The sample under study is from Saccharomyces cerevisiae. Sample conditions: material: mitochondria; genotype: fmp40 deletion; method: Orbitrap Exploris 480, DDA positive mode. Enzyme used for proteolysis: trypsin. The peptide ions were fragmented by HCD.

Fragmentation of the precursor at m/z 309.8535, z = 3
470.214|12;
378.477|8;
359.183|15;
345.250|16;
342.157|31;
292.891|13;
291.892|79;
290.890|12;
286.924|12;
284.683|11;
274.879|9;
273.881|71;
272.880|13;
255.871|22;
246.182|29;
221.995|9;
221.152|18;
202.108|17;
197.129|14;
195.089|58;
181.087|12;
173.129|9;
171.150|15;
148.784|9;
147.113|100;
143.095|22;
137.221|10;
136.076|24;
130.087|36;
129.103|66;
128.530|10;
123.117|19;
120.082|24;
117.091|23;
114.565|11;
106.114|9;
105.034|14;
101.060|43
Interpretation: GHFQLVVK
Chance of being right: 99%
Next best: nothing close
PTMs: none
Molecular formula: C44H70N12O10
Calculated monoisotopic mass: 926.5338 Da
Intensity explained: 41%
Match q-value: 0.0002
Organism: Saccharomyces cerevisiae
Observed mass: 926.539 Da
Peak identities: 120.082 immonium F | 129.103 y1-H2O | 130.087 y1-NH3 | 147.113 y1 | 173.129 y3 2+ | 195.089 b2 | 246.182 y2 | 342.157 b3 | 345.250 y3 | 470.214 b4